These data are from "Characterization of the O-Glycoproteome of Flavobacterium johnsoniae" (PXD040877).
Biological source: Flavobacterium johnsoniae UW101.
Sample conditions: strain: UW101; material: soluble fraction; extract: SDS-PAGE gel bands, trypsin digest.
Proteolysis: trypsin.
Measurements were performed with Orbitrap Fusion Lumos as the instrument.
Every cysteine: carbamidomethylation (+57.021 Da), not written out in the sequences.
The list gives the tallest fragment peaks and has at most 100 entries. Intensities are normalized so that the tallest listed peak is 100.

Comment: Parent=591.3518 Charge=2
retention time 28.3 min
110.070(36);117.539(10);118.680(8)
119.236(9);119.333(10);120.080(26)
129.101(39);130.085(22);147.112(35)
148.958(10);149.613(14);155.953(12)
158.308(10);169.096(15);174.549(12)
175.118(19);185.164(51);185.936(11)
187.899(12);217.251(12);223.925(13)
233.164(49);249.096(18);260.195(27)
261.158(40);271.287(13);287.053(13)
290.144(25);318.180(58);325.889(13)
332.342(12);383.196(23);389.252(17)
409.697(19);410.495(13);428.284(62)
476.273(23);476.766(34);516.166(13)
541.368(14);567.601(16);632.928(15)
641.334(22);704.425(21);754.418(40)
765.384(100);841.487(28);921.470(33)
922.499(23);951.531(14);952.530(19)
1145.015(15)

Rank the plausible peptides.
VIQHYLPALK - 0.99

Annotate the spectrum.
110.070 → immonium H
129.101 → y1-H2O
130.085 → y1-NH3
147.112 → y1
185.164 → a2
260.195 → y2
428.284 → y4
476.766 → y8-NH3^2
541.368 → y5
641.334 → b5
704.425 → y6
754.418 → b6
841.487 → y7
922.499 → b8
952.530 → y8-NH3

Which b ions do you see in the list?
b5, b6 and b8.